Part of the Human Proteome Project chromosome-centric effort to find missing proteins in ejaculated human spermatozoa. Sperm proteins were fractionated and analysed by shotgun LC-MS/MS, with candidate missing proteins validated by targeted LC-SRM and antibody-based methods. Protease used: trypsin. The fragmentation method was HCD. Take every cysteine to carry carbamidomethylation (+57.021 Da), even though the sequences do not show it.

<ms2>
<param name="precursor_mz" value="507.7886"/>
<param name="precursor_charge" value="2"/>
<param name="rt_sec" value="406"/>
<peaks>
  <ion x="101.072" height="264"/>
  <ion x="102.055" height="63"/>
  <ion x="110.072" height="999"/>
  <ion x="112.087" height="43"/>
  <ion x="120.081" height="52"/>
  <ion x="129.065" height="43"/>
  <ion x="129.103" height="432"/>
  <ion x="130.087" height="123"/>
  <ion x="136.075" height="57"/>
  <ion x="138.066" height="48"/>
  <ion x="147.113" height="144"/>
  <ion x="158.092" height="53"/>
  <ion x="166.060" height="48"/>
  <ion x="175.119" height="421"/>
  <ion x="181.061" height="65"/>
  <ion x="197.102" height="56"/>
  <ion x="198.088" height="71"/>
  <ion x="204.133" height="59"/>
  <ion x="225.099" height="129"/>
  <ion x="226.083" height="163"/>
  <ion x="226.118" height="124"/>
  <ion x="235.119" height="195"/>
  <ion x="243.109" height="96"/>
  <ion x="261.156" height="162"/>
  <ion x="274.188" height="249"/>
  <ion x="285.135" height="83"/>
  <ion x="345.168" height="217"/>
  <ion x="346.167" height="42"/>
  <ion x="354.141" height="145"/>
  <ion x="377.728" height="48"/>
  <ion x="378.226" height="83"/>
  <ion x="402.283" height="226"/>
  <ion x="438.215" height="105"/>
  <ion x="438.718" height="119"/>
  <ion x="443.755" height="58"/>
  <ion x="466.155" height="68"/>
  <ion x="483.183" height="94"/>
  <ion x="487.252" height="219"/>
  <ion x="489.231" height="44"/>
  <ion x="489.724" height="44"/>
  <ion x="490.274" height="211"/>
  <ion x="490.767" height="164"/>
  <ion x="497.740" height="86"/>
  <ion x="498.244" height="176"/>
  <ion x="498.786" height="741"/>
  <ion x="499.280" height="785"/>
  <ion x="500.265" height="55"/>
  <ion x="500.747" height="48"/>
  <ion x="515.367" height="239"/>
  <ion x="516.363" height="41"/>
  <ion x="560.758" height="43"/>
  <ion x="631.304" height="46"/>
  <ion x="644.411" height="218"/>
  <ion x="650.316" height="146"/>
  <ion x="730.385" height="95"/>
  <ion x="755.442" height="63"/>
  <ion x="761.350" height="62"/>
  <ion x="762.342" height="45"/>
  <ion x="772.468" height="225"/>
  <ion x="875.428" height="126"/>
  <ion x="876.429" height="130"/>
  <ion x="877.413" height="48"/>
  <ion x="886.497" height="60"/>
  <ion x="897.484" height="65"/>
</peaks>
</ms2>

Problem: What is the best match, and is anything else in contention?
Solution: QNQELKVR [99%]

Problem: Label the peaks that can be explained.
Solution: {"101.07": "a1", "102.06": "imm(E)", "112.09": "imm(R-NH3)", "158.09": "y1-NH3", "175.12": "y1", "225.10": "b2-H2O", "226.08": "b2-NH3", "243.11": "b2", "274.19": "y2", "354.14": "b3-NH3", "378.23": "y6-NH3++", "402.28": "y3", "443.76": "y7++", "483.18": "b4-NH3", "498.79": "precursor-H2O++", "499.28": "precursor-NH3++", "515.37": "y4", "644.41": "y5", "755.44": "y6-NH3", "772.47": "y6"}

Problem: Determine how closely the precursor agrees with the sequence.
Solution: Computed m/z 507.7882, giving +0.8 ppm error.

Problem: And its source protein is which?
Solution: Complement C3 (C3, P01024), residues 856 to 863.

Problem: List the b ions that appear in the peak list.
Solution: b2.